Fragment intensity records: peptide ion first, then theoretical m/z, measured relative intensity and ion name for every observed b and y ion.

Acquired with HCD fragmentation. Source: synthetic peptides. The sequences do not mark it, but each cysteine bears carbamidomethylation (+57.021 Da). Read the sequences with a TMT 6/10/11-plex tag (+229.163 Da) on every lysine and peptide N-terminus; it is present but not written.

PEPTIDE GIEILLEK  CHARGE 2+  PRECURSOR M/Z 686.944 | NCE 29
> 755.486;999 <b5>
> 731.486;989 <y4>
> 376.276;969 <y1>
> 529.318;949 <b3>
> 618.402;859 <y3>
> 642.402;839 <b4>
> 997.613;709 <b7>
> 844.570;699 <y5>
> 973.613;629 <y6>
> 400.276;619 <b2>
> 505.318;569 <y2>
> 868.570;559 <b6>
> 287.192;260 <b1>
> 1086.697;60 <y7>

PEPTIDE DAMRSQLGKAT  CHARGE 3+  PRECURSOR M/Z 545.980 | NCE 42
> 605.382;999 <y4>
> 646.371;759 <y10++>
> 547.275;659 <b3>
> 416.234;599 <b2>
> 345.197;500 <b1>
> 718.466;420 <y5>
> 933.557;270 <y7>
> 1088.572;270 <b8>
> 352.192;210 <b4++>
> 790.408;160 <b5>
> 548.361;130 <y3>
> 459.737;100 <b6++>
> 395.708;90 <b5++>
> 544.790;90 <b8++>
> 120.066;80 <y1>
> 846.525;80 <y6>
> 918.466;70 <b6>
> 516.279;40 <b7++>
> 610.853;40 <y9++>
> 1031.551;40 <b7>

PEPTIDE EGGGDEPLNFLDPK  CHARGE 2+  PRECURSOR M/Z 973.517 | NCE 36
> 473.328;999 <y2>
> 1473.706;220 <b12>
> 645.304;210 <b5>
> 774.347;150 <b6>
> 376.276;60 <y1>
> 1098.526;60 <b9>
> 359.213;50 <b1>
> 588.355;40 <y3>
> 984.484;40 <b8>
> 1245.595;30 <b10>
> 1358.679;30 <b11>
> 530.277;20 <b4>
> 871.399;20 <b7>
> 1172.688;20 <y8>
> 416.234;10 <b2>
> 701.440;10 <y4>
> 848.508;10 <y5>
> 962.551;10 <y6>
> 1301.730;10 <y9>

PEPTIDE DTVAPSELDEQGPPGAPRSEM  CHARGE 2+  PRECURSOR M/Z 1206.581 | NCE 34
> 616.350;999 <b4>
> 545.313;939 <b3>
> 446.245;729 <b2>
> 345.197;579 <b1>
> 1255.574;320 <y12>
> 619.287;190 <y5>
> 941.451;170 <y9>
> 998.472;150 <y10>
> 1157.589;150 <b9>
> 1796.812;150 <y17>
> 1126.531;100 <y11>
> 929.478;80 <b7>
> 844.398;50 <y8>
> 1286.631;50 <b10>
> 1370.600;50 <y13>
> 1483.685;50 <y14>
> 1867.849;50 <y18>
> 690.324;40 <y6>
> 747.345;40 <y7>
> 1042.562;40 <b8>
> 713.403;30 <b5>
> 800.435;30 <b6>
> 1414.690;30 <b11>
> 1471.711;30 <b12>
> 1132.056;20 <b20++>
> 1966.917;20 <y19>
> 522.234;10 <y4>
> 1024.018;10 <b18++>
> 1612.727;10 <y15>
> 1699.759;10 <y16>
> 1722.838;10 <b15>

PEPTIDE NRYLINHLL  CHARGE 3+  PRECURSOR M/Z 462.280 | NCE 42
> 502.298;999 <b6++>
> 388.734;310 <b4++>
> 445.276;310 <b5++>
> 1003.589;240 <b6>
> 250.661;170 <b2++>
> 332.192;130 <b3++>
> 776.462;100 <b4>
> 889.546;90 <b5>
> 500.314;60 <b2>
> 245.186;50 <y2>
> 132.102;40 <y1>
> 344.213;40 <b1>
> 663.378;40 <b3>
> 570.827;30 <b7++>

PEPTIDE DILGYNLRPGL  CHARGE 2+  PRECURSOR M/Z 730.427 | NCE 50
> 345.197;999 <b1>
> 628.387;360 <b4>
> 458.281;320 <b2>
> 286.176;220 <y3>
> 571.365;180 <b3>
> 905.493;90 <b6>
> 791.450;70 <b5>
> 889.489;60 <y8>
> 1002.573;60 <y9>
> 442.277;40 <y4>
> 1115.657;40 <y10>
> 132.102;20 <y1>
> 189.123;20 <y2>
> 555.361;20 <y5>

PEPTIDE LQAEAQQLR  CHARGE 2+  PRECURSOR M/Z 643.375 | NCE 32
> 943.496;999 <y8>
> 671.393;919 <b4>
> 175.119;759 <y1>
> 343.254;749 <b1>
> 615.357;599 <y5>
> 870.488;579 <b6>
> 998.547;569 <b7>
> 742.430;519 <b5>
> 815.437;470 <y7>
> 471.313;450 <b2>
> 1111.631;350 <b8>
> 542.350;260 <b3>
> 744.400;170 <y6>
> 288.203;80 <y2>
> 416.262;70 <y3>
> 544.320;70 <y4>

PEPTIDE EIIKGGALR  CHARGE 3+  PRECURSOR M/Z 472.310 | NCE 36
> 175.119;999 <y1>
> 564.363;919 <b7++>
> 528.845;819 <b6++>
> 359.213;470 <b1>
> 620.905;310 <b8++>
> 473.283;210 <y5>
> 288.203;150 <y2>
> 585.381;150 <b3>
> 415.774;80 <y6++>
> 943.625;70 <y7>
> 1056.709;70 <y8>
> 416.262;60 <y4>
> 500.334;60 <b5++>
> 830.541;40 <y6>

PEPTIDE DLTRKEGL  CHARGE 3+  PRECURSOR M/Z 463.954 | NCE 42
> 345.197;999 <b1>
> 523.332;430 <y7++>
> 466.790;420 <y6++>
> 559.329;270 <b3>
> 132.102;200 <y1>
> 675.424;200 <y4>
> 189.123;140 <y2>
> 358.219;130 <b4++>
> 715.430;130 <b4>
> 416.266;50 <y5++>

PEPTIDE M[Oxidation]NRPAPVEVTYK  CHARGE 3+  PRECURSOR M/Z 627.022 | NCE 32
> 640.387;999 <y3>
> 539.339;666 <y2>
> 570.805;666 <b8++>
> 739.455;666 <y4>
> 376.276;333 <y1>
> 620.339;333 <b9++>
> 751.930;333 <y11++>
> 868.498;333 <y5>

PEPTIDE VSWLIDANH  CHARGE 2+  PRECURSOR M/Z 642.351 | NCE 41
> 156.077;999 <y1>
> 602.350;569 <b3>
> 715.434;549 <b4>
> 943.545;380 <b6>
> 416.271;370 <b2>
> 329.239;250 <b1>
> 828.518;100 <b5>
> 270.120;70 <y2>
> 1014.582;50 <b7>
> 456.184;40 <y4>
> 341.157;20 <y3>